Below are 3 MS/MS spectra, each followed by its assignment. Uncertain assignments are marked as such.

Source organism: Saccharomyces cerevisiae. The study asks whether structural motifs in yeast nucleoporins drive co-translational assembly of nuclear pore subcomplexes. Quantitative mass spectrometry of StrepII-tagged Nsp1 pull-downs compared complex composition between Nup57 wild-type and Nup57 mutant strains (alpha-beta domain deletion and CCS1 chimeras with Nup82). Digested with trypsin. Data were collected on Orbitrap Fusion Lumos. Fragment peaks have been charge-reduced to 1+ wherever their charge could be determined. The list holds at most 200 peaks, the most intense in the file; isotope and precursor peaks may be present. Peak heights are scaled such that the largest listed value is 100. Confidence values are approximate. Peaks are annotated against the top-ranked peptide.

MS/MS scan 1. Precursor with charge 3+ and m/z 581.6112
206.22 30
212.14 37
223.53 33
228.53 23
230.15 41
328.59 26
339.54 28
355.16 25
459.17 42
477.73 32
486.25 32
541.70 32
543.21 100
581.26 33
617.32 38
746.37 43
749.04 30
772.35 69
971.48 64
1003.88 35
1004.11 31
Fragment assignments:
  617.32 y5+
  746.37 y6+
  971.48 y8+
  486.25 y8++
  230.15 b2+
  772.35 b7+
  477.73 y8-NH3++
  212.14 b2-H2O+
  355.16 PQE internal
  543.21 PSNED internal
Shortlist:
  TKPSNEDPQEINDQK, probability 90%
Share of listed intensity explained: 58%; Observed mass: 1741.812 Da

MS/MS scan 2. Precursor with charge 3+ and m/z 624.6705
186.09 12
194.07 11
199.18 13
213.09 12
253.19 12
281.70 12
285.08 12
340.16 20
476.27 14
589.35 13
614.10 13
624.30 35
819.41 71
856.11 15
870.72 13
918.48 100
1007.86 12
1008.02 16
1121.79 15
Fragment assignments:
  476.27 y4+
  589.35 y5+
  819.41 y7+
  918.48 y8+
  186.09 b2+
  340.16 b4-H2O+
Shortlist:
  NATALLEQIVDDLSIEK, probability 90%
Share of listed intensity explained: 55%; Observed mass: 1870.990 Da

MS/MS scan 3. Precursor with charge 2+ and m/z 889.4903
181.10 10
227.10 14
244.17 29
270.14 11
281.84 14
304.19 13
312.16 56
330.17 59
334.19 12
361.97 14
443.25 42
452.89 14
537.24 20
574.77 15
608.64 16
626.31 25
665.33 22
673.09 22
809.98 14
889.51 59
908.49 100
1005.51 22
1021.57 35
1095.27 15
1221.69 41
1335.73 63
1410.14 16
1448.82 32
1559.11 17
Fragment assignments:
  1221.69 y11+
  1335.73 y12+
  443.25 b3+
Shortlist:
  [Acetyl]-MLRNILVRSTGSNFK, probability 60%
  anything else, probability 40%
Observed mass: 1776.966 Da